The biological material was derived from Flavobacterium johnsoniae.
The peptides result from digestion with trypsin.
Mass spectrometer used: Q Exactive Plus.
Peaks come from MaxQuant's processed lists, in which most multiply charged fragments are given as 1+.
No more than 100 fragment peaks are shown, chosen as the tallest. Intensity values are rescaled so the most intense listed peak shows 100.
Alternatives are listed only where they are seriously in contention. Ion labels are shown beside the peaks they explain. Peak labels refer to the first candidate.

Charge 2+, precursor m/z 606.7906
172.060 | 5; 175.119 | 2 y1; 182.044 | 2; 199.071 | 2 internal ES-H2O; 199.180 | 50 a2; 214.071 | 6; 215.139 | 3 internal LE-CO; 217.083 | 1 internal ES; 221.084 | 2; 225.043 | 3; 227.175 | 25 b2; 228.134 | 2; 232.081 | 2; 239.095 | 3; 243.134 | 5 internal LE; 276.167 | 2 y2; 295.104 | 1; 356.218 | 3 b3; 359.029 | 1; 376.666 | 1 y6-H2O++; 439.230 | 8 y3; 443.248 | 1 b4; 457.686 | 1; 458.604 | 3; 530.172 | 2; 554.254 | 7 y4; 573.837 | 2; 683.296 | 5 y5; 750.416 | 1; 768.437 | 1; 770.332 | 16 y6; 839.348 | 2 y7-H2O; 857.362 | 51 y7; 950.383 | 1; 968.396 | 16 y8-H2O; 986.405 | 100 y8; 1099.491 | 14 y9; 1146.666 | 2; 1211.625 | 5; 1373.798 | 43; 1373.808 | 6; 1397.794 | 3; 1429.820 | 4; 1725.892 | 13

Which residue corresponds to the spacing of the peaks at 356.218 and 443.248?
A residue mass of 87.032, that of serine (S), matches the observed gap of 87.030.

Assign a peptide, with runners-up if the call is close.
{"LLESSEDYTR": "99%"}

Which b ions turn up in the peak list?
b2, b3 and b4.

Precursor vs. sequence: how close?
Against the calculated m/z of 606.7908, the error is -0.3 ppm.

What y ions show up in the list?
y1, y2, y3, y4, y5, y6, y7, y8 and y9.

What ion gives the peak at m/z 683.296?
Peak m/z 683.296 -> y5: the last 5 residues (EDYTR), charge 1+.